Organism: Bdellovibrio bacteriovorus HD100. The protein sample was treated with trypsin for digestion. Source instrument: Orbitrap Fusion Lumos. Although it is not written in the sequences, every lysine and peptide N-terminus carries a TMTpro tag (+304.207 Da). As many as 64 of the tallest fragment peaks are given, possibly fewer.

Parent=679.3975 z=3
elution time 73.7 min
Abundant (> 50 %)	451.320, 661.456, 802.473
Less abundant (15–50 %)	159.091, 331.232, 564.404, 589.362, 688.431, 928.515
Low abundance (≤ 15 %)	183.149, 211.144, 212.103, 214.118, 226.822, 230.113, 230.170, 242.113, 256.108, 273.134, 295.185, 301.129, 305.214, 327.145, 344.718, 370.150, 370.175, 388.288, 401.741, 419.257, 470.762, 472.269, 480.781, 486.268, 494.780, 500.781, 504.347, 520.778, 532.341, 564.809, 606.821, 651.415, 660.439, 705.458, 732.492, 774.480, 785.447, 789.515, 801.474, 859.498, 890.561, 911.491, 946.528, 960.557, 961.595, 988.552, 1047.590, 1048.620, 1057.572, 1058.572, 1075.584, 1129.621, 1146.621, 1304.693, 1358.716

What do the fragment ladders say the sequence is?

Precursor (3+) at m/z 679.3975: neutral mass 2035.171 Da.

y ladder (C-terminus first), start = water + proton (19.018):
y1 451.320: +432.302 = K(+304.21)
y2 564.404: +113.084 = L/I
y3 661.456: +97.052 = P
y4 732.492: +71.036 = A
y5 789.515: +57.023 = G
y6 890.561: +101.046 = T
y7 961.595: +71.034 = A
What remains between the final y ion and the whole peptide (MH+)? 1074.58 = a stretch of undetermined residues

b ions: N-terminus first, starting mass one proton (1.007):
b1 419.257: +418.250 = N with the terminal +304.21
b2 532.341: +113.084 = L/I
b3 589.362: +57.021 = G
b4 688.431: +99.069 = V
b5 802.473: +114.042 = N
b6 988.552: +186.079 = W
b7 1075.584: +87.032 = S
b8 1146.621: +71.037 = A
b10 1304.693: +158.072 = tentatively A + S, or G + T, order unknown

The matched peptide is NIGVNWSATGAPIK, calculated mass 2035.171 Da. The steps do not tell L from I, so the letters chosen there are not shown by the ladders.

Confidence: very strong, 99%
Peak assignments: 159.091: imm W | 183.149: internal-PI-CO | 211.144: internal-PI | 212.103: internal-ATG-H2O | 214.118: internal-VN | 230.113: internal-ATG | 273.134: internal-NW-CO | 301.129: internal-NW | 305.214: intact tag | 331.232: y3^2+ | 419.257: b1 | 451.320: y1 | 504.347: a2 | 532.341: b2 | 564.404: y2 | 589.362: b3 | 660.439: a4 | 661.456: y3 | 688.431: b4 | 732.492: y4 | 774.480: a5 | 785.447: b5-NH3 | 789.515: y5 | 802.473: b5 | 890.561: y6 | 960.557: a6 | 961.595: y7 | 988.552: b6 | 1047.590: a7 | 1057.572: b7-H2O | 1058.572: b7-H2O M+1 | 1075.584: b7 | 1146.621: b8 | 1304.693: b10